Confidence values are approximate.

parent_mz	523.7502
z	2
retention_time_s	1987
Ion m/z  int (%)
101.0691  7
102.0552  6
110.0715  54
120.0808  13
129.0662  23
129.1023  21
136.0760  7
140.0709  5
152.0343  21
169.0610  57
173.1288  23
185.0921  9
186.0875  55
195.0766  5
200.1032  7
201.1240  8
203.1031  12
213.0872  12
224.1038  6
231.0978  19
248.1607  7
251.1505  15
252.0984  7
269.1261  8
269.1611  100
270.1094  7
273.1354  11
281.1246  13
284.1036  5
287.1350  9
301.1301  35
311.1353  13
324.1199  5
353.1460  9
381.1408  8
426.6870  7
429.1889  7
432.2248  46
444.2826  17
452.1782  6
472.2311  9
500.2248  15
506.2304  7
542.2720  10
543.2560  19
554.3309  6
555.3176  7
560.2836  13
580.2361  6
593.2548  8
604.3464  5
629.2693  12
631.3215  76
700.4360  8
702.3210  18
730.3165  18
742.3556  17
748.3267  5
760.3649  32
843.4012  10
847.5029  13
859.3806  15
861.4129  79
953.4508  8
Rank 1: GQTEAQYHL (prob. 99%)
PTMs: none
Calculated monoisotopic mass: 1045.4829 Da
Precursor error: +2.8 ppm
Intensity explained: 66%
Bond coverage: 6 of 8
From protein: Eukaryotic translation initiation factor 2-alpha kinase 1 (EIF2AK1, Q9BQI3)
Protein's organism: Homo sapiens
Neutral mass: 1045.486 Da
Order not shown by the fragments: G1-Q2, H8-L9
Matched peaks: y2 at 269.1611 | y3 at 432.2248 | y4 at 560.2836 | y5 at 631.3215 | y6 at 760.3649 | y7 at 861.4129 | b2 at 186.0875 | b3 at 287.1350 | y2-H2O at 251.1505 | y4-H2O at 542.2720 | y4-NH3 at 543.2560 | y6-H2O at 742.3556 | y7-H2O at 843.4012 | b2-NH3 at 169.0610 | b3-H2O at 269.1261 | b3-NH3 at 270.1094 | internal AQ at 200.1032 | internal TE-CO at 203.1031 | internal TE-H2O at 213.0872 | internal TE at 231.0978 | internal YH-CO at 273.1354 | internal YH at 301.1301 | internal QYH at 429.1889 | internal AQYH at 500.2248 | Imm-E at 102.0552 | Imm-H at 110.0715 | Imm-Y at 136.0760

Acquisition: The specimen is from Homo sapiens. No protease digestion was performed before the peptides were measured. Acquisition instrument: Orbitrap Fusion.